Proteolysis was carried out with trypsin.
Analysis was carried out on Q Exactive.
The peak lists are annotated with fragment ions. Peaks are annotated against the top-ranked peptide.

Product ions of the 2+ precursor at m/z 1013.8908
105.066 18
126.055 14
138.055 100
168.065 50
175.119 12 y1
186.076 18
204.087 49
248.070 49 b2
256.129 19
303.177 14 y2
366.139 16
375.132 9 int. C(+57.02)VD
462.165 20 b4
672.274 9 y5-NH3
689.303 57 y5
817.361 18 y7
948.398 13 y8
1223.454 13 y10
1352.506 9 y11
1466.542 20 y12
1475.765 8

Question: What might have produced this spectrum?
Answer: SC(+57.02)VDVNEC(+57.02)DMGAPC(+57.02)EQR
Estimated confidence: 99%
Other candidates: none

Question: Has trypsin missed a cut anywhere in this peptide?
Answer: No.

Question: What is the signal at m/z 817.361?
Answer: Identity of m/z 817.361: y7 - the last 7 residues (GAPCEQR), charge 1+.